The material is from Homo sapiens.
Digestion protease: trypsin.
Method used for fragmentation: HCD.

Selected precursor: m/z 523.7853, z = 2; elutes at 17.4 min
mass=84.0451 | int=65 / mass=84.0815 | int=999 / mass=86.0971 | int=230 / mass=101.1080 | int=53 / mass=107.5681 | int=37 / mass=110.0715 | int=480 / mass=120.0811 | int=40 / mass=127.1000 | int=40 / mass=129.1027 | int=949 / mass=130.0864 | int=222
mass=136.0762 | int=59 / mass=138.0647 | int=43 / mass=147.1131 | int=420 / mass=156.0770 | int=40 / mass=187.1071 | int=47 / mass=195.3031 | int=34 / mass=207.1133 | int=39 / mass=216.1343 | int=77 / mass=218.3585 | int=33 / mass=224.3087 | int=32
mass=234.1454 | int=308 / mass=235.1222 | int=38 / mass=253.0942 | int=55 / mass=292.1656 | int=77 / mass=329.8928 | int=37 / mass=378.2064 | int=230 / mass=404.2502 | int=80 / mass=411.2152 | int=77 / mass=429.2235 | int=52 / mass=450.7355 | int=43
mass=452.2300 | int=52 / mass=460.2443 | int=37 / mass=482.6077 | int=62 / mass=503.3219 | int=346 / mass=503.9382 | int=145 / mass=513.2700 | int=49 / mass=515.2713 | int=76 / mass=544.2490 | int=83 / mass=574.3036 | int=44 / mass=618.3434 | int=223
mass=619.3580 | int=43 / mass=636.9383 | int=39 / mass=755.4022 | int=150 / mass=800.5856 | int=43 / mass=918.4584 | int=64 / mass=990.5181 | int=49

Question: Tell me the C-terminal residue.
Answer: Lysine [K].

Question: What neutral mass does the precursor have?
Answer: It is 1045.556 Da, since (m/z − 1.00728) × 2 gives that value.

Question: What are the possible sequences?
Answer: KYHN(+0.98)VGLSK
Assignment confidence: very high, 99%

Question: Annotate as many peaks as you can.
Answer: 84.0815 -> Imm-K-NH3, 86.0971 -> Imm-L/I, 101.1080 -> a1, 110.0715 -> Imm-H, 129.1027 -> y1-H2O, 130.0864 -> y1-NH3, 136.0762 -> Imm-Y, 147.1131 -> y1, 216.1343 -> y2-H2O, 234.1454 -> y2, 253.0942 -> int(HN(+0.98)), 292.1656 -> b2, 378.2064 -> y7²⁺, 404.2502 -> y4, 411.2152 -> b3-H2O, 429.2235 -> b3, 450.7355 -> b8²⁺, 503.3219 -> y5, 515.2713 -> prec-NH3²⁺, 544.2490 -> b4, 618.3434 -> y6, 755.4022 -> y7, 918.4584 -> y8

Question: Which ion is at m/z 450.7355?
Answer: Assignment for m/z 450.7355: b8²⁺, i.e. the first 8 residues (KYHNVGLS), charge 2+.

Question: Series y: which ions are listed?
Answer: y1, y2, y4, y5, y6, y7 and y8.

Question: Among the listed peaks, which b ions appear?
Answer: b2, b3, b4 and b8.